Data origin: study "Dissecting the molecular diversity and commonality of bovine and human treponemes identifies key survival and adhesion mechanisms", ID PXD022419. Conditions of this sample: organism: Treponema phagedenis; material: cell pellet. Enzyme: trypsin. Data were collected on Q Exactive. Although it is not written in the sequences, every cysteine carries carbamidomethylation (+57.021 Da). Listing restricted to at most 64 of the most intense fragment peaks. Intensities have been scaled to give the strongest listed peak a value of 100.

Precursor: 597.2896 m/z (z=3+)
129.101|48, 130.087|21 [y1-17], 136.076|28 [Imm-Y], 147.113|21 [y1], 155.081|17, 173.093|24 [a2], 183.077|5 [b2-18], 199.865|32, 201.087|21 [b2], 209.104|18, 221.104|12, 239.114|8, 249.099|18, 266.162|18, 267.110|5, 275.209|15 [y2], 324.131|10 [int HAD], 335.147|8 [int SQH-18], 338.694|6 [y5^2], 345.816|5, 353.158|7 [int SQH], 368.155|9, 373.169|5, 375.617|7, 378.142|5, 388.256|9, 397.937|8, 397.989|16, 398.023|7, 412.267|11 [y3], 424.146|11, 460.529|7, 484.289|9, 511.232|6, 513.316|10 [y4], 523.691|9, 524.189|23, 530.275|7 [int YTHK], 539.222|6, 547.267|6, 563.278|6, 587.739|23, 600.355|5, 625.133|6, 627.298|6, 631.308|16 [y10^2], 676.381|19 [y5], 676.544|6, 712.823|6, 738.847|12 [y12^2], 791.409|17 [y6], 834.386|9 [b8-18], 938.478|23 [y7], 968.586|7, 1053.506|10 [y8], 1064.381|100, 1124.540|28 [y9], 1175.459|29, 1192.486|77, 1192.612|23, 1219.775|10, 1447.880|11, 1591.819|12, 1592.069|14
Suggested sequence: EAISQHADFN[Deamidated]YTHKK (prob. 99%)
Formula: C79H116N22O26
Calculated monoisotopic mass: 1788.8431 Da
Bonds covered: 12 of 14
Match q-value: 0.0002
Source protein: Elongation factor G (fusA, A0A0B7GY56)
Protein positions: 481-495
Neutral mass: 1788.847 Da